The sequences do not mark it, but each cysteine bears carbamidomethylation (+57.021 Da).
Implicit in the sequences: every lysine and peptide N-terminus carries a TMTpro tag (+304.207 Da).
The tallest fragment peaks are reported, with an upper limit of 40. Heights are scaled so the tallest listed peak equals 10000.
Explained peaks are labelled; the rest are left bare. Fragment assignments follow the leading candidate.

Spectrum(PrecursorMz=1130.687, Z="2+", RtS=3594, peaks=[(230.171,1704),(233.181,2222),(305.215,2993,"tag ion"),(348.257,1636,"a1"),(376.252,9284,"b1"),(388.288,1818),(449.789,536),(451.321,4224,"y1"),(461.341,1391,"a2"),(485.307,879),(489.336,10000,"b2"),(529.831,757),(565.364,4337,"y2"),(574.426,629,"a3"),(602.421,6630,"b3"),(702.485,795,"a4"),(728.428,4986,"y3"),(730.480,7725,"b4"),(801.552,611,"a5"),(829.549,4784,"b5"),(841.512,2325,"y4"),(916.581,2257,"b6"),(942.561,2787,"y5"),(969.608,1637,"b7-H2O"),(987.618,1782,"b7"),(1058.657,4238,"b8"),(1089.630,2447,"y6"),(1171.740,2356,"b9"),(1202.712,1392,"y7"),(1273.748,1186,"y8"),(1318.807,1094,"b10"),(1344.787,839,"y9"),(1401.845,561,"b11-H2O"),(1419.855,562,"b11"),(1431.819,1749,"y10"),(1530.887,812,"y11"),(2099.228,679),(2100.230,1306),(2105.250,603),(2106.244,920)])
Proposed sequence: AIIQVSAALFTLYNK - confident
Mods: only the fixed ones; Calculated mass: 2259.3488 Da; Bond coverage: 14 of 14; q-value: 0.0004; Organism: Homo sapiens; Residues the ladder does not order: none

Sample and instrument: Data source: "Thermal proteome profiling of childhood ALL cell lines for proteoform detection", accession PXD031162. Organism: Homo sapiens. Sample details: material: cells; health: childhood B cell precursor acute lymphoblastic leukemia; extract: soluble protein after heat treatment; fraction: 56. Enzyme used for proteolysis: trypsin. Instrument: Q Exactive HF (fragmentation by HCD).